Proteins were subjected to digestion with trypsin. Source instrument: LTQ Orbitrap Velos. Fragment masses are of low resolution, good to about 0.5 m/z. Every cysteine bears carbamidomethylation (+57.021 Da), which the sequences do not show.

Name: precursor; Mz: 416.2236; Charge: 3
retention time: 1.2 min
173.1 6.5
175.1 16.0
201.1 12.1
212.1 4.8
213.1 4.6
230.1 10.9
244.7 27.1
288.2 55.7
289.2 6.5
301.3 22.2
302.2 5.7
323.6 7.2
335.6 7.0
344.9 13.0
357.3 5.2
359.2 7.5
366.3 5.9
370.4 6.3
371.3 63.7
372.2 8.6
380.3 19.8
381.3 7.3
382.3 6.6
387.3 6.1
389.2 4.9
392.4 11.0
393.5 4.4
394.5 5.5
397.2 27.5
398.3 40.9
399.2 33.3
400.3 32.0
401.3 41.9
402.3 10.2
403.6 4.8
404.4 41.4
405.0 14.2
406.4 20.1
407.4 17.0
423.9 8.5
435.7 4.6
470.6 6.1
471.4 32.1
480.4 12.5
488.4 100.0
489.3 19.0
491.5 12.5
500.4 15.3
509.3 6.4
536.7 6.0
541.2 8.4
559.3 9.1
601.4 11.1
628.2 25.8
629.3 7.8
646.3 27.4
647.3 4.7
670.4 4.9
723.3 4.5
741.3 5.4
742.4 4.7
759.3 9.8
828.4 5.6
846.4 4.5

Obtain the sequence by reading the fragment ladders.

The precursor at m/z 416.2236, charge 3+, has a neutral mass of 1245.649 Da.

Reading from the C-terminal end, the y series starts at water plus a proton (19.018):
y1 175.1: +156.1 = R
y2 288.2: +113.1 = L/I
y3 401.3: +113.1 = L/I
y4 488.4: +87.1 = S
y5 601.4: +113.0 = L/I
From the last y ion to the whole peptide (MH+): 645.3 = a stretch that the mass alone does not identify

b series from the N-terminal end, starting value H+ (1.007):
b2 230.1: +229.1 = a gap, perhaps D + N, or K/Q + T
b3 359.2: +129.1 = E
b5 559.3: +200.1 = a gap, perhaps A + E, or L/I + S, or T + V
b6 646.3: +87.0 = S
b7 759.3: +113.0 = L/I
b8 846.4: +87.1 = S
From the final b ion to the full peptide (MH+, water subtracted): 382.2 = a stretch that the mass alone does not identify

Result: [229.1]E[200.1]SLSLLR, incomplete where a mass is shown. Each L may be isoleucine.

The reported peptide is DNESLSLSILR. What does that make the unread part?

229.1: DN, 229.070 by calculation
200.1: SL, 200.116 by calculation
Whole peptide: calculated 1245.656 Da, measured 1245.649.

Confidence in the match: 99%
Peak annotations:
y1: 175.1
y2: 288.2
y3: 401.3
y3++: 201.1
y4: 488.4
y4++: 244.7
y5: 601.4
y5++: 301.3
y6++: 344.9
y9++: 509.3
b2: 230.1
b3: 359.2
b5: 559.3
b6: 646.3
b6++: 323.6
b7: 759.3
b7++: 380.3
b8: 846.4
b8++: 423.9
b9++: 480.4
y6-H2O: 670.4
y7-H2O++: 392.4
y9-H2O++: 500.4
b2-H2O: 212.1
b5-H2O: 541.2
b6-H2O: 628.2
b7-H2O: 741.3
b7-H2O++: 371.3
b8-H2O: 828.4
b9-H2O++: 471.4
y3 isotope: 402.3
y4 isotope: 489.3
b6 isotope: 647.3